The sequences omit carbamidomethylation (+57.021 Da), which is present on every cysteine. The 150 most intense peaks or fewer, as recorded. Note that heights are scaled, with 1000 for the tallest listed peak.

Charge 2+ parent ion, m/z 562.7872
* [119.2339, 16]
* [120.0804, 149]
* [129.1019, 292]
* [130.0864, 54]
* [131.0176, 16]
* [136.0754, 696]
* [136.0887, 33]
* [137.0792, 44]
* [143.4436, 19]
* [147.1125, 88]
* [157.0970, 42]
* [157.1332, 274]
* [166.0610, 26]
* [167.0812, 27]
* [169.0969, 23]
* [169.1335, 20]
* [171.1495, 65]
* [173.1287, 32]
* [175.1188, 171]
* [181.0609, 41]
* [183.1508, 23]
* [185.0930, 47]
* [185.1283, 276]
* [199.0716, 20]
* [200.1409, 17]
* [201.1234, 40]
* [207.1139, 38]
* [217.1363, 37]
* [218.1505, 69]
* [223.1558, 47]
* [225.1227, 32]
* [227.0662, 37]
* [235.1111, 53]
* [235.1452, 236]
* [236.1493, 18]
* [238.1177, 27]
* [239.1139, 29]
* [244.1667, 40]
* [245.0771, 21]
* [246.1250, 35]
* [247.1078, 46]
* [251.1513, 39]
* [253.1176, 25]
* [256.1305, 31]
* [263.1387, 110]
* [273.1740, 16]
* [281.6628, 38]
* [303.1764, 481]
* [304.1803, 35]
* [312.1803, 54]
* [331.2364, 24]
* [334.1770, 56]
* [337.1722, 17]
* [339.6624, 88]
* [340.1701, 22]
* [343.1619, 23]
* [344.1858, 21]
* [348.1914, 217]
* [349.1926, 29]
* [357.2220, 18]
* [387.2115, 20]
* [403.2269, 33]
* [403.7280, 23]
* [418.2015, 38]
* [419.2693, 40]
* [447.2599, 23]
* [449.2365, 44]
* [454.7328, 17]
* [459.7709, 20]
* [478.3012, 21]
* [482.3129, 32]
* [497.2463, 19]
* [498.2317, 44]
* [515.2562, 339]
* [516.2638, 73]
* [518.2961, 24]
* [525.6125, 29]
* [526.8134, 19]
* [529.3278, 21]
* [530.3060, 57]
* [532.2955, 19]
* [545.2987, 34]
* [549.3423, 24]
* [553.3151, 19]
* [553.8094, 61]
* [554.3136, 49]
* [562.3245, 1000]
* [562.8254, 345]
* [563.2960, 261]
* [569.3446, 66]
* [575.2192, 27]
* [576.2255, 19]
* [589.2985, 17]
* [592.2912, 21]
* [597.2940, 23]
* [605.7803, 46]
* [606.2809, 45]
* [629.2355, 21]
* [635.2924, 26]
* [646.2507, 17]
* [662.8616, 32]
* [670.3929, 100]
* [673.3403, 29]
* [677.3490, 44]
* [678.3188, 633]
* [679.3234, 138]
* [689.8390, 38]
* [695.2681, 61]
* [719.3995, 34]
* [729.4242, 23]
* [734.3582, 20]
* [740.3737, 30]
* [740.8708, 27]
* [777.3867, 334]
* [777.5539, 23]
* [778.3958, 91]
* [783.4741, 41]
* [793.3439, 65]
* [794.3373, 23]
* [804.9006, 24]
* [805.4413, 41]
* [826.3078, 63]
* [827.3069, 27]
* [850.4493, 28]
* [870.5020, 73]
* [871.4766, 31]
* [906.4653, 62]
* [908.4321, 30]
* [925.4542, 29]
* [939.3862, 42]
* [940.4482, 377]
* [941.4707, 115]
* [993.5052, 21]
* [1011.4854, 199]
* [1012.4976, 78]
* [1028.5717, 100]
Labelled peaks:
136.0754 imm Y
678.3188 y5+
303.1764 y2+
940.4482 y7+
515.2562 y4+
777.3867 y6+
185.1283 b2+
157.1332 a2+
235.1452 int. YV-CO
348.1914 b3+
1011.4854 y8+
175.1188 y1+
679.3234 y5+ 13C
263.1387 int. YV
778.3958 y6+ 13C
339.6624 y5++
1012.4976 y8+ 13C
516.2638 y4+ 13C
334.1770 int. AYV
137.0792 imm Y 13C
498.2317 y4-NH3+
418.2015 y3+
304.1803 y2+ 13C
349.1926 b3+ 13C
447.2599 b4+
497.2463 y4-H2O+
236.1493 int. YV-CO 13C
Top candidate: IAYVYPDQR
Confidence in the match: 0.99
Elemental formula: C52H77N13O15 | Calculated monoisotopic mass: 1123.5662 Da | Mass error: -5.7 ppm | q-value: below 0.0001 | Precursor neutral mass: 1123.560 Da
Likely interfering peptide: PSASLTSPPLR, charge 2, m/z 563.32; its peaks: b2+ 185.0930, b3+ 256.1305, b4+ 343.1619, y7+ 783.4741, y8+ 870.5020, y10+ 1028.5717

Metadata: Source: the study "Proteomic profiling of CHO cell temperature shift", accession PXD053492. The sample is from Cricetulus griseus. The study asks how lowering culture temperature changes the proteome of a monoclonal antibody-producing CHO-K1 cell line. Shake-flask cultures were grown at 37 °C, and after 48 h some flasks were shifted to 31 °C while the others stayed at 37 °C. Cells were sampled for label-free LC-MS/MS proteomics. Sample conditions: strain: CHO-K1 (monoclonal antibody producing); material: cells; medium: SFM-II; treatment: 37 °C (no shift). Cleavage enzyme: trypsin. Spectra were acquired by HCD fragmentation; the instrument was Orbitrap Eclipse.